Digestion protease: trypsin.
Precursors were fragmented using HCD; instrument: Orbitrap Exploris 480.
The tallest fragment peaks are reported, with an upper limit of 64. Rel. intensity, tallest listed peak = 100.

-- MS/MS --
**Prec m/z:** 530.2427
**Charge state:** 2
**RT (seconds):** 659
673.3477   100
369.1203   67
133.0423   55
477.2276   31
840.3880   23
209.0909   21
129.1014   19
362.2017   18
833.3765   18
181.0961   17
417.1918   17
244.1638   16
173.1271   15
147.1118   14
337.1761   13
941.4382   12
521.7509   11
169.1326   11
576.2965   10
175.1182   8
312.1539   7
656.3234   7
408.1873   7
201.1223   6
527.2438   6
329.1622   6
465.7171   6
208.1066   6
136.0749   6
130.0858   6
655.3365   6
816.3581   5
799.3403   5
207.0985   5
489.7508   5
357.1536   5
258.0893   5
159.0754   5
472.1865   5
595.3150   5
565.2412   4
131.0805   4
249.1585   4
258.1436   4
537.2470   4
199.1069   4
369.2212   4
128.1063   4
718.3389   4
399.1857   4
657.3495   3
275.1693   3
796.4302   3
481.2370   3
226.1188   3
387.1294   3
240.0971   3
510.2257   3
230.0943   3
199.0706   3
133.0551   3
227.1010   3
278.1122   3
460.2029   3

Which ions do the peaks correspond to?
{"y1-H2O": 129.1014, "y1-NH3": 130.0858, "immonium C(cam)": 133.0423, "y1": 147.1118, "a2": 199.1069, "b2-H2O": 209.0909, "b2": 227.1010, "internal-PC(cam)-CO": 230.0943, "internal-PC(cam)": 258.0893, "y2-NH3": 258.1436, "y2": 275.1693, "internal-PVD": 312.1539, "y6++": 337.1761, "internal-C(cam)PV": 357.1536, "y3": 362.2017, "b3-H2O": 369.1203, "b3": 387.1294, "internal-PVDS": 399.1857, "y7-H2O++": 408.1873, "y7++": 417.1918, "y4-NH3": 460.2029, "y8++": 465.7171, "internal-C(cam)PVD": 472.1865, "y4": 477.2276, "internal-PVDSQ": 527.2438, "b5-H2O": 565.2412, "y5": 576.2965, "y6-H2O": 655.3365, "y6-NH3": 656.3234, "y6": 673.3477, "y7": 833.3765}

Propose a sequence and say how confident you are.
EPC(cam)PVDSQK
Posterior probability: 99%

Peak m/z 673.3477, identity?
For m/z 673.3477, the assignment is y6: the last 6 residues (PVDSQK), charge 1+.

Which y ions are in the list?
y1, y2, y3, y4, y5, y6, y7 and y8.

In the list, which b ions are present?
b2 and b3.